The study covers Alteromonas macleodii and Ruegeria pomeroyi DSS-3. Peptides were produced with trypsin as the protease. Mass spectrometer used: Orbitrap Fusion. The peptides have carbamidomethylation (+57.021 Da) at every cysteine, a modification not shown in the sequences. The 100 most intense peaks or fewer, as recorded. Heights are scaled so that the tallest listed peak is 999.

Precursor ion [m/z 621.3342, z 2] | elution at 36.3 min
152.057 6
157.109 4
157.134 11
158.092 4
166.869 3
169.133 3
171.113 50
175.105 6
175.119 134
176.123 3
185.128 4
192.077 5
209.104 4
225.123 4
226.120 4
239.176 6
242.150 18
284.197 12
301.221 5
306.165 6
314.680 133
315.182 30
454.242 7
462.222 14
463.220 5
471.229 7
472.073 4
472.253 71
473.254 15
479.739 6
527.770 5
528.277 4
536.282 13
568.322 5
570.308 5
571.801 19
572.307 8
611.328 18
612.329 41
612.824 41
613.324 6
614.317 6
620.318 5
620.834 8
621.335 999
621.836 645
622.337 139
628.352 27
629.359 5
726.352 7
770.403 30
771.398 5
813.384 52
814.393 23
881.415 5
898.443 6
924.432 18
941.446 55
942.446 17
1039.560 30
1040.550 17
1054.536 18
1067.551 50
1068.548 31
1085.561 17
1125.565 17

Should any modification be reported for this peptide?
No, none to report.

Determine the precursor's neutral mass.
Applying (m/z − 1.00728) × 2 yields 1240.654 Da.

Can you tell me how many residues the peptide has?
Its length is 11 residues.

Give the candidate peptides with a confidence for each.
VAIQSDRPAER - 0.99

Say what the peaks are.
y_1-18 at 157.109, internal AI-28 at 157.134, y_1-17 at 158.092, b_2 at 171.113, y_1 at 175.119, y_1 iso1 at 176.123, internal AI at 185.128, internal IQ at 242.150, b_3 at 284.197, y_5-17^2 at 306.165, y_5^2 at 314.680, y_5^2 iso1 at 315.182, y_4-18 at 454.242, y_8-17^2 at 471.229, y_4 at 472.253, y_4 iso1 at 473.254, y_8^2 at 479.739, y_9-17^2 at 527.770, y_9-17^2 iso1 at 528.277, y_9^2 at 536.282, y_10^2 at 571.801, y_10^2 iso1 at 572.307, y_5-17 at 611.328, prec-18^2 at 612.329, prec-17^2 at 612.824, prec-17^2 iso1 at 613.324, b_6 at 614.317, prec^2 at 621.335, prec^2 iso1 at 621.836, prec^2 iso2 at 622.337, y_5 at 628.352, y_5 iso1 at 629.359, y_6-17 at 726.352, y_7-17 at 813.384, y_7-17 iso1 at 814.393, y_8-17 at 941.446, y_8-17 iso1 at 942.446, a_10 at 1039.560, y_9-17 at 1054.536, b_10 at 1067.551, b_10 iso1 at 1068.548, y_10-17 at 1125.565

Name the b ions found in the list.
b2, b3, b6 and b10.